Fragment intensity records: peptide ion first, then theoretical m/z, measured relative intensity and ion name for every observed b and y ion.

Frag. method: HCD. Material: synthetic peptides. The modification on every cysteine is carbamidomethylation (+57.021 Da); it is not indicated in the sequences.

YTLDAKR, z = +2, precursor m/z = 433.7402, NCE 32
(175.119 24) "y1"
(245.143 2) "y4++"
(265.118 17) "b2"
(301.685 9) "y5++"
(352.208 16) "y6++"
(374.251 46) "y3"
(489.278 56) "y4"
(602.362 100) "y5"
(703.410 64) "y6"

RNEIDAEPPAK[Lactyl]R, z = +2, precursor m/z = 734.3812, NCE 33
(175.119 35) "y1"
(271.151 3) "b2"
(350.175 1) "b6++"
(400.194 10) "b3"
(414.696 2) "b7++"
(513.278 6) "b4"
(543.325 2) "y4"
(628.305 64) "b5"
(640.378 100) "y5"
(656.331 2) "y11++"
(699.342 9) "b6"
(769.420 3) "y6"
(828.385 88) "b7"
(840.457 59) "y7"
(925.437 3) "b8"
(955.484 10) "y8"
(1068.568 15) "y9"
(1093.527 9) "b10"
(1197.611 6) "y10"
(1293.643 15) "b11"
(1311.654 16) "y11"

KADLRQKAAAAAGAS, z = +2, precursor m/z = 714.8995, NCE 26
(305.146 2) "y4"
(315.166 11) "b3"
(376.183 4) "y5"
(447.220 2) "y6"
(491.793 1) "b9++"
(518.257 2) "y7"
(527.312 6) "b10++"
(557.820 8) "y12++"
(562.830 24) "b11++"
(584.352 4) "b5"
(589.294 1) "y8"
(598.349 48) "b12++"
(615.333 3) "y13++"
(626.860 29) "b13++"
(650.852 4) "y14++"
(662.378 100) "b14++"
(840.505 3) "b7"
(911.542 2) "b8"
(982.579 3) "b9"
(1053.616 4) "b10"
(1114.633 5) "y12"
(1124.653 2) "b11"

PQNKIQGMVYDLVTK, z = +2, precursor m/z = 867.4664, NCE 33
(147.113 62) "y1"
(226.119 100) "b2"
(248.160 94) "y2"
(340.162 40) "b3"
(347.229 30) "y3"
(460.313 52) "y4"
(468.257 68) "b4"
(581.341 60) "b5"
(637.814 90) "b11++"
(709.399 43) "b6"
(738.403 32) "y6"
(897.461 24) "b8"
(1025.534 73) "y9"
(1153.592 75) "y10"
(1266.676 52) "y11"
(1387.704 24) "b12"
(1486.772 22) "b13"

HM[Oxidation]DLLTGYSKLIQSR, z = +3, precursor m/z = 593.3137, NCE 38
(175.119 22) "y1"
(262.151 10) "y2"
(285.102 12) "b2"
(372.740 8) "y6++"
(390.210 28) "y3"
(400.129 14) "b3"
(416.256 8) "y7++"
(497.788 4) "y8++"
(503.294 78) "y4"
(513.213 30) "b4"
(526.298 8) "y9++"
(576.822 10) "y10++"
(616.378 100) "y5"
(626.297 14) "b5"
(633.364 4) "y11++"
(689.906 2) "y12++"
(744.473 32) "y6"
(747.420 4) "y13++"
(784.366 15) "b7"
(831.505 48) "y7"
(947.429 4) "b8"
(994.568 8) "y8"
(1051.589 22) "y9"
(1152.637 23) "y10"
(1265.721 4) "y11"

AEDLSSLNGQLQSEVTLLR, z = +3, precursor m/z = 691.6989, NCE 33
(175.119 75) "y1"
(201.087 32) "b2"
(288.203 13) "y2"
(316.114 54) "b3"
(502.335 30) "y4"
(601.403 37) "y5"
(730.446 26) "y6"
(817.478 100) "y7"
(945.536 54) "y8"
(1058.620 41) "y9"
(1243.700 9) "y11"
(1357.743 11) "y12"

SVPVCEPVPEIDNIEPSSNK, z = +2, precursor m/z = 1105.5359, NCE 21
(284.160 1) "b3"
(383.229 1) "b4"
(532.273 10) "y5"
(543.260 2) "b5"
(661.315 3) "y6"
(672.302 6) "b6"
(868.423 8) "b8"
(888.442 1) "y8"
(914.425 6) "y16++"
(1003.469 4) "y9"
(1012.486 100) "y18++"
(1342.649 20) "y12"
(1538.770 17) "y14"
(1549.757 2) "b14"
(1667.812 3) "y15"
(1678.799 4) "b15"
(1827.843 2) "y16"

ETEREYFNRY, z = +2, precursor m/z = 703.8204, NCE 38
(182.081 13) "y1"
(231.098 25) "b2"
(338.182 14) "y2"
(452.225 20) "y3"
(516.241 31) "b4"
(524.254 19) "y7++"
(588.775 5) "y8++"
(599.294 100) "y4"
(613.283 85) "b9++"
(639.299 23) "y9++"
(645.284 28) "b5"
(762.357 83) "y5"
(808.347 38) "b6"
(891.400 66) "y6"
(955.416 28) "b7"
(1069.458 34) "b8"

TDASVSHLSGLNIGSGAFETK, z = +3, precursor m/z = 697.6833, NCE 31
(147.113 8) "y1"
(217.082 35) "b2"
(248.160 18) "y2"
(288.119 9) "b3"
(375.151 3) "b4"
(377.203 8) "y3"
(478.228 2) "b10++"
(524.271 17) "y4"
(591.791 4) "b12++"
(595.309 14) "y5"
(648.333 2) "b13++"
(652.330 18) "y6"
(739.362 26) "y7"
(765.899 3) "y15++"
(796.384 100) "y8"
(809.415 5) "y16++"
(811.394 14) "b8"
(898.427 4) "b9"
(902.465 6) "y18++"
(909.468 13) "y9"
(937.984 5) "y19++"
(955.448 15) "b10"
(995.497 2) "y20++"
(1023.511 11) "y10"
(1068.532 17) "b11"
(1182.575 30) "b12"
(1193.616 4) "y12"
(1280.648 7) "y13"
(1393.732 3) "y14"

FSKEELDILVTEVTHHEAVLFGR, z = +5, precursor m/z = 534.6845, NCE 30
(175.119 6) "y1"
(190.108 3) "y3++"
(232.140 15) "y2"
(235.108 3) "b2"
(246.650 3) "y4++"
(311.148 3) "b5++"
(363.203 3) "b3"
(379.209 56) "y3"
(425.203 13) "b7++"
(464.754 13) "y8++"
(481.745 11) "b8++"
(492.293 41) "y4"
(499.260 11) "y13+++"
(532.283 4) "y14+++"
(533.283 20) "y9++"
(538.287 8) "b9++"
(583.807 23) "y10++"
(591.361 13) "y5"
(621.288 20) "b5"
(633.341 32) "y11++"
(638.345 3) "b11++"
(662.398 15) "y6"
(670.006 3) "b17+++"
(693.685 14) "b18+++"
(697.862 28) "y12++"
(734.372 8) "b6"
(748.386 100) "y13++"
(791.441 15) "y7"
(797.920 32) "y14++"
(849.399 47) "b7"
(854.462 12) "y15++"
(928.500 28) "y8"
(962.483 29) "b8"
(1065.559 3) "y9"
(1075.567 9) "b9"

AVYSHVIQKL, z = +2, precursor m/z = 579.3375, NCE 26
(132.102 3) "y1"
(171.113 35) "b2"
(260.197 48) "y2"
(334.176 11) "b3"
(369.237 9) "y6++"
(388.255 17) "y3"
(412.753 10) "y7++"
(421.208 5) "b4"
(449.743 2) "b8++"
(494.285 100) "y8++"
(501.340 23) "y4"
(513.790 14) "b9++"
(543.819 16) "y9++"
(558.267 13) "b5"
(600.408 13) "y5"
(657.336 45) "b6"
(737.467 21) "y6"
(770.420 53) "b7"
(824.499 40) "y7"
(898.478 84) "b8"
(987.562 74) "y8"
(1026.573 6) "b9"

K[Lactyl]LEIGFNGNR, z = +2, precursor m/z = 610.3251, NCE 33
(175.119 15) "y1"
(314.207 26) "b2"
(346.183 5) "y3"
(443.250 36) "b3"
(460.226 9) "y4"
(607.295 8) "y5"
(664.316 65) "y6"
(760.424 5) "b6"
(777.400 52) "y7"
(906.443 100) "y8"
(1019.527 31) "y9"